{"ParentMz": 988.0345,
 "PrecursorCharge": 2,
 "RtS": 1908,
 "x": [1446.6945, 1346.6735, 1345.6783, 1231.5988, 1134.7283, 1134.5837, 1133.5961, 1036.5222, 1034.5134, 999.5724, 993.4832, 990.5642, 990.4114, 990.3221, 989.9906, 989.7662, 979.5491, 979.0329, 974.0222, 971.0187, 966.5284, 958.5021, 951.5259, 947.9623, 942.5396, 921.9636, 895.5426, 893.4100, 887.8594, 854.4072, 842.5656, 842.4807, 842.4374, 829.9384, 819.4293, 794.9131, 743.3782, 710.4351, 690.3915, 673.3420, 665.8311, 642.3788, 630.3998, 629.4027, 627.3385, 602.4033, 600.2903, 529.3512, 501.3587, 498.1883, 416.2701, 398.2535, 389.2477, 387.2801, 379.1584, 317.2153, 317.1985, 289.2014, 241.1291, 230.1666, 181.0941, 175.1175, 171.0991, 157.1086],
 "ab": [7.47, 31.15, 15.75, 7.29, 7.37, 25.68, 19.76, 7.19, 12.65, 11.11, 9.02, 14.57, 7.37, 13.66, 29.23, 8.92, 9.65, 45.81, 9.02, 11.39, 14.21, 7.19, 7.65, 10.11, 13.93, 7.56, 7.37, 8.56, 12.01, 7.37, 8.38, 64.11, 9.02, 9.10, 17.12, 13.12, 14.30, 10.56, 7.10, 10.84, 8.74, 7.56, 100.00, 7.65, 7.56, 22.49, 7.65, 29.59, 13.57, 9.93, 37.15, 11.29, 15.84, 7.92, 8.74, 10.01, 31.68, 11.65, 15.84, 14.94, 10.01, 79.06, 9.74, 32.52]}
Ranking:
1. (tmt)-SVLTPDVGGTGSNATLTR 99%
PTMs: a TMT 6/10/11-plex tag on the N-terminus
Elemental formula: C80[13C]4H144N23[15N]O30
Monoisotopic mass: 1974.0585 Da
Ions assigned: 630.3998 = b4 | 175.1175 = y1 | 842.4807 = b6 | 979.0329 = p-H2O^2+ | 416.2701 = b2 | 157.1086 = y1-H2O | 317.1985 = b1 | 529.3512 = b3 | 602.4033 = a4 | 1133.5961 = y12 | 819.4293 = y8 | 389.2477 = y3 | 1345.6783 = y14 | 501.3587 = a3 | 1034.5134 = y11 | 398.2535 = b2-H2O | 673.3420 = y14^2+ | 829.9384 = y17^2+ | 1446.6945 = y15 | 1231.5988 = y13-NH3

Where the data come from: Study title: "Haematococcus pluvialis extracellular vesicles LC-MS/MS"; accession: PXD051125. The study profiles the proteins of extracellular vesicles isolated from the culture medium of the microalga Haematococcus pluvialis at three growth stages (green vegetative motile, green nonmotile, red nonmotile cyst), grown under high light and sodium acetate stress. Two biological replicates per stage were TMT-labelled, pooled, and fractionated by HPLC before LC-MS/MS. EVs isolated from culture medium; proteins extracted with an exosome protein kit, reduced with DTT, alkylated with iodoacetamide, trypsin digested, C18 desalted, TMT labelled, HPLC fractionated, LC-MS/MS, MaxQuant. The peptides result from digestion with trypsin.